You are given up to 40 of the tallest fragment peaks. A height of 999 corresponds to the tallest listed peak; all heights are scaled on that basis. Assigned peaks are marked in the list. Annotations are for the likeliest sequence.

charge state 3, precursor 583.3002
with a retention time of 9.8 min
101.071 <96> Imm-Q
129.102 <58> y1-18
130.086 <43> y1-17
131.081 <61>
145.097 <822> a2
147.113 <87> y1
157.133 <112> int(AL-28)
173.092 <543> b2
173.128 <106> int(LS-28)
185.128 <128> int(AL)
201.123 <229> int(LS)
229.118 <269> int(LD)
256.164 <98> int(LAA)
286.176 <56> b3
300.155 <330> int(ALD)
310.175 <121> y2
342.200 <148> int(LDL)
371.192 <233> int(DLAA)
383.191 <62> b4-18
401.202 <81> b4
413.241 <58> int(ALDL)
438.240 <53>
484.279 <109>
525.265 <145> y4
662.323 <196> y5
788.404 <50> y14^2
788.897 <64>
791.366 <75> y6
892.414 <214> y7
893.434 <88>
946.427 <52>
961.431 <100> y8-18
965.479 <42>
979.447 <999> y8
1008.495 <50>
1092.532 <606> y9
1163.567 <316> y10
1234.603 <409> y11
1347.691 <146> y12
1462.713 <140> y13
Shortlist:
  TALDLAALSTEHSQYK (confidence 99%)
Modified residues: none; Theoretical neutral mass: 1746.8788 Da; Intensity explained: 93%; Bonds covered: 13 of 15; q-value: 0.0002; Measured neutral mass: 1746.879 Da; Order not shown by the fragments: T1-A2, S13-Q14

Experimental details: Digest: trypsin. Acquisition was done on Orbitrap Fusion Lumos.